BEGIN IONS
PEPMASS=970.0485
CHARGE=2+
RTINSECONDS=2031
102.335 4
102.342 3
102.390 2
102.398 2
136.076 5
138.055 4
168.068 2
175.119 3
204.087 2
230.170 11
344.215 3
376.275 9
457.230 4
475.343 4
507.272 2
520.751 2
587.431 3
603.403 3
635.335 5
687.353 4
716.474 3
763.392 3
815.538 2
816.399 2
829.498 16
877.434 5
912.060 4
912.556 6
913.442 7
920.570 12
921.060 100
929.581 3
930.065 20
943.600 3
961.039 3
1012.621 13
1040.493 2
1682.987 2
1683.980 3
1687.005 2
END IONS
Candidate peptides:
- [TMT6plex]-K[TMT6plex]EVQS[Phospho]PEQVK[TMT6plex] - 99%
Modifications: a TMT 6/10/11-plex tag on the N-terminus, a TMT 6/10/11-plex tag on K1, phosphorylation on S5 and a TMT 6/10/11-plex tag on K10 | Calculated monoisotopic mass: 1938.0796 Da | Precursor mass error: +1.5 ppm | Explained intensity: 59% | Protein's organism: Mus musculus | Measured neutral mass: 1938.082 Da
Annotation:
  230.170 tag ion
  376.275 y1
  475.343 y2
  587.431 b1
  603.403 y3
  716.474 b2
  815.538 b3
  829.498 y5
  921.060 prec-H3PO4(2+)
  943.600 b4
  961.039 prec-H2O(2+)
  1012.621 b5-H3PO4

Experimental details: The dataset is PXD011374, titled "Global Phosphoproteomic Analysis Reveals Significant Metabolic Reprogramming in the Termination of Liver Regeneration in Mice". Taxon: Mus musculus. Experimental condition: material: liver; extract: phosphopeptides (IMAC enrichment). The proteins were cleaved with trypsin. Fragmentation was carried out by HCD, with Q Exactive Plus as the instrument.